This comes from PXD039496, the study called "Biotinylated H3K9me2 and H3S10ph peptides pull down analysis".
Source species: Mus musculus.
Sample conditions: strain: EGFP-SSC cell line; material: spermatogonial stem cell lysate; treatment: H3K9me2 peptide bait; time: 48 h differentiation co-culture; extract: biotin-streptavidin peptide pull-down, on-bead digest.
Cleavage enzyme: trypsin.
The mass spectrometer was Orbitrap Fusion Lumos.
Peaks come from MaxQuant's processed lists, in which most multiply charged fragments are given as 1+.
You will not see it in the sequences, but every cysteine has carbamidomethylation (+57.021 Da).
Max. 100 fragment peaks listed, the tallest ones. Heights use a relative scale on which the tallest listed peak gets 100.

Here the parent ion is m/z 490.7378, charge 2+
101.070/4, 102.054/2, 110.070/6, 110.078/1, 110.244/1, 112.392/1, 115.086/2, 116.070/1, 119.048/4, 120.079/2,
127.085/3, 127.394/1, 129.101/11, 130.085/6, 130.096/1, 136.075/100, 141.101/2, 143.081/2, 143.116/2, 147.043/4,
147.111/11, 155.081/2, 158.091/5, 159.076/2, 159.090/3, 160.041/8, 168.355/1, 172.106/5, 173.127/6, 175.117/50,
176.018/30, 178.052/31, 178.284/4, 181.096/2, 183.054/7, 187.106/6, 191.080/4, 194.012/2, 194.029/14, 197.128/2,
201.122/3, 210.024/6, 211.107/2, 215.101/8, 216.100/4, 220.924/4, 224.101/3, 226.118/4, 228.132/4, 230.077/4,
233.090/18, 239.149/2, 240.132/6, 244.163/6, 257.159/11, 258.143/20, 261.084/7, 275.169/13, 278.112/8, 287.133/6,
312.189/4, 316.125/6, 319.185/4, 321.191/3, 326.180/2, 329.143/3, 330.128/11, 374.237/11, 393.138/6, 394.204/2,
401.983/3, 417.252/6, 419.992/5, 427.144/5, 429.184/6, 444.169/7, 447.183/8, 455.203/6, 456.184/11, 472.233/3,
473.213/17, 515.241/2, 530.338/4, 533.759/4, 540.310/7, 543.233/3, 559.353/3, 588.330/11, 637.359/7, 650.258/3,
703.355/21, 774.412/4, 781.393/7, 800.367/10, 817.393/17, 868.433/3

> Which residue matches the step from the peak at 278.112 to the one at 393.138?
For a gap of 115.026, the match is aspartate (D), with residue mass 115.027.

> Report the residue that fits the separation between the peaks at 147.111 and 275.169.
Peak-to-peak difference 128.058; matches glutamine (Q), residue mass 128.059.

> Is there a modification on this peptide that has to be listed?
Modifications to report: none.

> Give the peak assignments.
y1 +K 147.111 | y2 +Q 275.169 | y3 +V 374.237 | y5 +VD 588.330 | y6 +D 703.355 | y7 +N 817.393 | b2 +YN 278.112 | b3 +D 393.138 | y1-H2O 129.101 | y1-NH3 130.085 | y2-H2O 257.159 | y2-NH3 258.143 | y4-NH3 472.233 | y7-NH3 800.367 | b2-NH3 261.084 | int NDV 329.143 | int DVD 330.128 | int NDVD 444.169 | Q immonium 101.070 | Y immonium 136.075

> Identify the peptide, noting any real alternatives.
YNDVDVQK - 99%

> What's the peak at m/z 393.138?
Assignment for m/z 393.138: b3, i.e. the first 3 residues (YND), charge 1+.

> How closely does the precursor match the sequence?
The m/z should be 490.7378 in theory, so the error is 0.0 ppm.